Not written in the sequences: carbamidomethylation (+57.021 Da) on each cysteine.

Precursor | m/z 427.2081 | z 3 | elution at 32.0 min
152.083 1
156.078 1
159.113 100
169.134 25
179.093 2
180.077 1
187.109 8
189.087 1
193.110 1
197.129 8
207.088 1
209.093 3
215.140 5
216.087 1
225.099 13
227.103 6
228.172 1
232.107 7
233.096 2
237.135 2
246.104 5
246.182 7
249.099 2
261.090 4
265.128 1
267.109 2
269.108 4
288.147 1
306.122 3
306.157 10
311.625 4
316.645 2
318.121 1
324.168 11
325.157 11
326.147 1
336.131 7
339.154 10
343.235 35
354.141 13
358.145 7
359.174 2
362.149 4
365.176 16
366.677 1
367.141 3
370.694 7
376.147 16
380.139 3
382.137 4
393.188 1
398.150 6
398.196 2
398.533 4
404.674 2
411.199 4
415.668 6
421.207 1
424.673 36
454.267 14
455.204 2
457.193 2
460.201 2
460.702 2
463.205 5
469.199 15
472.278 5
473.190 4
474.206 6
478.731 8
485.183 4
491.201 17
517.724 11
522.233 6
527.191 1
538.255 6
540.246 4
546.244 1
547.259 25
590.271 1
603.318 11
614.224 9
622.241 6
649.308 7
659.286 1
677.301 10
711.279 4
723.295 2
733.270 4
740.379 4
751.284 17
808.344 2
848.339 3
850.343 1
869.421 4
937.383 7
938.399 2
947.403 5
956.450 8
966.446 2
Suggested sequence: SVHSEHMEPVK (prob. 99%)
Share of listed intensity explained: 71%
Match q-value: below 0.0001
Protein's organism: Ruegeria pomeroyi
Precursor neutral mass: 1278.602 Da
Order not fixed by the main ion series: V10-K11
Fragment annotation: a2 = 159.113, y3 = 343.235, int PV-28 = 169.134, y9^2+ = 547.259, int HSEH = 491.201, y9^3+ = 365.176, b8^2+ = 469.199, y4-18 = 454.267, int HSE = 354.141, int HS = 225.099, b3 = 324.168, y5 = 603.318, b9^2+ = 517.724, b3-18 = 306.157, b6^2+ = 339.154, b6 = 677.301, b2 = 187.109, y8^2+ = 478.731, y8 = 956.450, int PV = 197.129, y2 = 246.182, int HSE-18 = 336.131, int MEP = 358.145, y6^2+ = 370.694, b8 = 937.383, a6 = 649.308, b5-18 = 522.233, y9-18^2+ = 538.255, int EP = 227.103, int EHM = 398.150, y4 = 472.278, int SEHM = 485.183, int HM = 269.108, int ME = 261.090, y7 = 869.421, y6 = 740.379, b4 = 411.199, b5 = 540.246, int EP-18 = 209.093, int EHM-18 = 380.139, y10^3+ = 398.196, b7^2+ = 404.674, int ME-28 = 233.096, int VH = 237.135, b7 = 808.344, int EH-18 = 249.099, int EH = 267.109, parent-18^3+ = 421.207, b6-18 = 659.286, int EHME = 527.191, int HS-18 = 207.088, y2-18 = 228.172, b4-18 = 393.188

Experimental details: The study's record names Alteromonas macleodii and Ruegeria pomeroyi DSS-3. Sample details: strain: DSS-3; material: cells; medium: acetate. Proteins were subjected to digestion with trypsin. The mass spectrometer was Orbitrap Fusion.